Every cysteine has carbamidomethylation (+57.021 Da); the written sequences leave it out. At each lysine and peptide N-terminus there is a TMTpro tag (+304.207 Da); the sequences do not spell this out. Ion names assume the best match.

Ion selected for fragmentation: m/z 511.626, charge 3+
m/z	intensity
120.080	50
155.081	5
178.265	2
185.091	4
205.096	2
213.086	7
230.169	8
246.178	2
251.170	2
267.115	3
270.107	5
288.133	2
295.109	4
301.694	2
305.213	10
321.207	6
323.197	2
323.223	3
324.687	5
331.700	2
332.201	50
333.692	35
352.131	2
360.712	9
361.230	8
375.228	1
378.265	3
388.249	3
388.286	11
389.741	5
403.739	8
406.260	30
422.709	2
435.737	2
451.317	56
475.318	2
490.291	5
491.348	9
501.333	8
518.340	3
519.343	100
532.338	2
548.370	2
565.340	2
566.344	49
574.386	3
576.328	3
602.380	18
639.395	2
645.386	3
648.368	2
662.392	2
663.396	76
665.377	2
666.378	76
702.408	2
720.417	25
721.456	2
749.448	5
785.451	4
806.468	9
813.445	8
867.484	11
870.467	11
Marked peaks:
- 451.317: y1
- 566.344: y2
- 663.396: y3
- 332.201: y3²⁺
- 720.417: y4
- 360.712: y4²⁺
- 867.484: y5
- 406.260: b1
- 519.343: b2
- 666.378: b3
- 813.445: b4
- 870.467: b5
- 645.386: y3-H2O
- 323.197: y3-H2O²⁺
- 702.408: y4-H2O
- 501.333: b2-H2O
- 602.380: b3-CH4SO
- 648.368: b3-H2O
- 749.448: b4-CH4SO
- 806.468: b5-CH4SO
- 378.265: a1
- 491.348: a2
- 785.451: a4
- 490.291: prec-CH4SO³⁺
- 155.081: int(GP)
- 185.091: int(PD-CO)
- 205.096: int(FG)
- 213.086: int(PD)
- 267.115: int(M(ox)F-CO)
- 270.107: int(GPD)
- 295.109: int(M(ox)F)
- 352.131: int(M(ox)FG)
- 120.080: imm F
- 305.213: intact tag
Possible sequences: {"TIM(ox)FGPDK": "almost certain"}
Modified residues: oxidation on M3; Matched intensity: 83%; Bond coverage: 7 of 7; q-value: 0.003; Cleavage: one end was not made by the enzyme

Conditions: Sample details: fraction: 1. Enzyme used for proteolysis: trypsin. How were the ions fragmented? By HCD.